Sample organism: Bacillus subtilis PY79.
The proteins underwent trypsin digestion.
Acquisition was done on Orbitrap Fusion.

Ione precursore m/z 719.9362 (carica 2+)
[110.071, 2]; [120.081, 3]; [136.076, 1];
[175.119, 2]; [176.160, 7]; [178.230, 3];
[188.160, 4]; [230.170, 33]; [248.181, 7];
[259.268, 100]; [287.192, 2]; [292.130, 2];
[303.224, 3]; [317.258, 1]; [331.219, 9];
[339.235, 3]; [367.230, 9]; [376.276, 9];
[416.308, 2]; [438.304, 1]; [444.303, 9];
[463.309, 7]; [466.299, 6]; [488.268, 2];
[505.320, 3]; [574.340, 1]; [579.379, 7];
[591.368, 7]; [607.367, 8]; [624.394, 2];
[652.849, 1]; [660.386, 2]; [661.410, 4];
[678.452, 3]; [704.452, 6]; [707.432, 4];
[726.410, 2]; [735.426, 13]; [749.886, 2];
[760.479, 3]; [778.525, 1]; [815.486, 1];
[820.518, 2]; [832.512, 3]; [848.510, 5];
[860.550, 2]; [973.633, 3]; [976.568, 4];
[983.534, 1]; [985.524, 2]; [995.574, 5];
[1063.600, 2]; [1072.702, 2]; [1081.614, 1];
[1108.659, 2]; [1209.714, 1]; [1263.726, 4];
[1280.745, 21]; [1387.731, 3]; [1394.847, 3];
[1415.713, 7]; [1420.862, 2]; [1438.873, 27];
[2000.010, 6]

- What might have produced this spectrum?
  [TMT6plex]-TLYQIQSK[TMT6plex], probability 99%

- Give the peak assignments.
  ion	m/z
Imm-Y	136.08
cleaved tag	230.17
a1+	303.22
b1+	331.22
y1+	376.28
a2+	416.31
b2+	444.30
y2+	463.31
y3-NH3+	574.34
y3+	591.37
b3+	607.37
y4+	704.45
a4+	707.43
b4+	735.43
y5-NH3+	815.49
a5+	820.52
y5+	832.51
b5+	848.51
b6+	976.57
y6+	995.57
b7+	1063.60
y7+	1108.66
prec+	1438.87